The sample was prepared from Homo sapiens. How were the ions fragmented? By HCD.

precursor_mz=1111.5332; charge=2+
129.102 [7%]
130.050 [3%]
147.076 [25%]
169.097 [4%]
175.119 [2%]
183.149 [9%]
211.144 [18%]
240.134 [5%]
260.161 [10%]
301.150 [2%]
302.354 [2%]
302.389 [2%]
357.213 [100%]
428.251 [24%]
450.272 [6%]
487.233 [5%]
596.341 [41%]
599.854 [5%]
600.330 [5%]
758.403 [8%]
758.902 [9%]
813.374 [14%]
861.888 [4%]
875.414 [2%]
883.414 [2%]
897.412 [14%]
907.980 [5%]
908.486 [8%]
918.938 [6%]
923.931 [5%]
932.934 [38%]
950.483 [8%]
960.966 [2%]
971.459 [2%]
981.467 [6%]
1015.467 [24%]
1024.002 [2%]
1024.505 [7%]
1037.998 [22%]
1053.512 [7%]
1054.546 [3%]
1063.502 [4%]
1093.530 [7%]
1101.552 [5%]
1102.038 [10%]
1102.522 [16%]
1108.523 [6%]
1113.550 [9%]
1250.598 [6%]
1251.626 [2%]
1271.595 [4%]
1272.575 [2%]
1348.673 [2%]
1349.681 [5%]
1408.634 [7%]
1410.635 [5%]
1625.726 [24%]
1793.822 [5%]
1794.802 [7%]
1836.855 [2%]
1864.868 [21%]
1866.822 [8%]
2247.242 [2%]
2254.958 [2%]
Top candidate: DGKWLNVHYHC[+57.0215]SGAPAAPLQ via the M+1 peak (0.90)
Elemental formula: C99H145N29O28S
Share of listed intensity explained: 77%
Source protein: Calcium/calmodulin-dependent protein kinase type II subunit gamma (CAMK2G, Q13555)
Organism: Homo sapiens
Residues whose order the peaks leave open: G2-K3, L5-V7, S12-A14
Fragment matches:
130.05,y1-NH3
147.08,y1
169.10,internal-AP
183.15,internal-PL-CO
211.14,internal-PL
240.13,internal-APA
260.16,y2
301.15,b3
357.21,y3
428.25,y4
450.27,internal-PAAPL
487.23,b4
596.34,y6
813.37,b14²⁺
861.89,b15²⁺
897.41,b16²⁺
923.93,b17-H2O²⁺
932.93,b17²⁺
950.48,b8
960.97,y17²⁺
971.46,y10
981.47,b18²⁺
1038.00,b19²⁺
1053.51,y19²⁺
1102.04,parent-H2O²⁺
1102.52,parent-NH3²⁺
1108.52,y11
1113.55,b9
1250.60,b10
1271.60,y12
1408.63,y13
1410.64,b11
1625.73,b14
1793.82,b16
1836.86,a17
1864.87,b17